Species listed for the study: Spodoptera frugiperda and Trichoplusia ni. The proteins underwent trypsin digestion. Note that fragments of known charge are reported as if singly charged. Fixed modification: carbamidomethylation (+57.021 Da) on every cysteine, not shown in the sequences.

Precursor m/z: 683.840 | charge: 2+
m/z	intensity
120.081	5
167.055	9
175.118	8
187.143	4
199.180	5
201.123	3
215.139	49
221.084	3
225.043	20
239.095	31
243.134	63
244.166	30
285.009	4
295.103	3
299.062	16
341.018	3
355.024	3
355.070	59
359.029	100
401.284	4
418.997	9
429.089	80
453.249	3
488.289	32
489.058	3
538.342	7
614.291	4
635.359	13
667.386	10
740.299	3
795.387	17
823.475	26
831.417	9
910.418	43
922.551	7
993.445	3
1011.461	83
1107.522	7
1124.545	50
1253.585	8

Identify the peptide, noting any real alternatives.
LEITN(deam)CFPFPK (confidence 0.99)

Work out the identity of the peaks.
120.08 is imm(F); 215.14 is a2+; 243.13 is b2+; 244.17 is y2+; 488.29 is y4+; 635.36 is y5+; 795.39 is y6+; 910.42 is y7+; 993.45 is y8-H2O+; 1011.46 is y8+; 1107.52 is y9-NH3+; 1124.55 is y9+; 1253.59 is y10+

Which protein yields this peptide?
Eukaryotic translation initiation factor 3 subunit H (LOC126911027, A0A2H1UZY3, Spodoptera frugiperda), residues 59 to 69 (other genes whose proteins hold it: 1).